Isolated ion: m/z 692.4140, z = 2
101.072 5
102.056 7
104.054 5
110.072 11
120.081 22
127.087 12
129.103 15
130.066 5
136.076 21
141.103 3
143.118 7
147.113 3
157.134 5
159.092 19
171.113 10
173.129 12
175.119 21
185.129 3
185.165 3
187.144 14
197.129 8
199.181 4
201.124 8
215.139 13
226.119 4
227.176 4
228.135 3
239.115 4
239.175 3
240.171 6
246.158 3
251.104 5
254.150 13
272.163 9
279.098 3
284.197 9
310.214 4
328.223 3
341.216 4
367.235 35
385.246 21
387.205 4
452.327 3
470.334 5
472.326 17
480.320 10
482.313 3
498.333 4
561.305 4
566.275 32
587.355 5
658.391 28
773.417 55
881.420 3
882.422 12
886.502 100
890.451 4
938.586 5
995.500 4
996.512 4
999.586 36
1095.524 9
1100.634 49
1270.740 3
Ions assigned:
175.119: y1+
246.158: y2+
472.326: y4+
587.355: y5+
658.391: y6+
773.417: y7+
886.502: y8+
999.586: y9+
1100.634: y10+
1270.740: y12+
171.113: b2+
284.197: b3+
385.246: b4+
498.333: b5+
367.235: b4-H2O+
480.320: b5-H2O+
143.118: a2+
470.334: a5+
157.134: int IA-CO
185.129: int IA
187.144: int IT-CO
197.129: int IT-H2O
199.181: int II-CO
215.139: int IT
227.176: int II
254.150: int GIT-H2O
272.163: int GIT
310.214: int ITI-H2O
328.223: int ITI
Peptide: LGITIIDADIIAR
Chance of being right: 0.99
Could also be: nothing close
Chemical formula: C62H110N16O19; Calculated monoisotopic mass: 1382.8133 Da; Neutral mass: 1382.813 Da; Stretches of unproven order: none

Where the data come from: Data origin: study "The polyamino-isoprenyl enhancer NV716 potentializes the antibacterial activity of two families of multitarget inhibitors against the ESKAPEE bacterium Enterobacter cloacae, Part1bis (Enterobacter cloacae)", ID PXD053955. The sample was obtained from Enterobacter cloacae. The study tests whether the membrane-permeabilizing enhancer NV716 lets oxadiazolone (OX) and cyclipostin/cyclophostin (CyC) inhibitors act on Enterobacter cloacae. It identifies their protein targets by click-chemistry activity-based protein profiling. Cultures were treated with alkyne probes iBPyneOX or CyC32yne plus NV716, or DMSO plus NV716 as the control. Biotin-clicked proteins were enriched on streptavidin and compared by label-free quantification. Cells treated overnight with probe plus NV716 were bead-lysed, clicked to desthiobiotin-PEG3-azide and enriched on streptavidin. Proteins ran briefly into a NuPAGE gel and were trypsin digested. LC-MS/MS ran on a Q Exactive Plus with HCD, label-free quantification. Sample details: strain: ATCC 23355; material: cell lysate; extract: streptavidin enrichment of click-labelled proteins. Enzyme used for proteolysis: trypsin. Run on Q Exactive Plus. Fragments with a clear isotope pattern were recalculated as singly charged ions.